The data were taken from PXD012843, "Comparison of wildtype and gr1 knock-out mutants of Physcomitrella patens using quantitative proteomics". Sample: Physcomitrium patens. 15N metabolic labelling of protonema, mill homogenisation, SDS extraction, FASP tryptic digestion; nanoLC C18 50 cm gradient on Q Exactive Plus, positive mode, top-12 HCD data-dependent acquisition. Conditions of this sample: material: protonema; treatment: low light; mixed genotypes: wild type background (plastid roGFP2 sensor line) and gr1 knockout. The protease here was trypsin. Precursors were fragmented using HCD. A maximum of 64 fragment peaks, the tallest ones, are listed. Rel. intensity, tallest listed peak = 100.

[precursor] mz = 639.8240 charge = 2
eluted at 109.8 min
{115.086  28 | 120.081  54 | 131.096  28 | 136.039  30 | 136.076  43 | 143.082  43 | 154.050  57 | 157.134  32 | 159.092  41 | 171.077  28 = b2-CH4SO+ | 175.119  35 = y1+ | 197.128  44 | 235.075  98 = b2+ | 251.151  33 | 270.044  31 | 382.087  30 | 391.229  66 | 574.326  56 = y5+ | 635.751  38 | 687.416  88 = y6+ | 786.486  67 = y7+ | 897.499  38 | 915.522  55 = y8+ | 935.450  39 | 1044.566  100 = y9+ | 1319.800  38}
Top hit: SM(+15.99)EEVLTNALR (99%)
PTMs: oxidation on M2
Elemental formula: C52H91N15O20S
Error: +3.8 ppm
Matched intensity: 43%
Backbone bonds with an ion: 6 of 10
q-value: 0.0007
Protein's organism: Physcomitrium patens
Precursor neutral mass: 1277.633 Da
Residues whose order the peaks leave open: S1-M2, T7-L10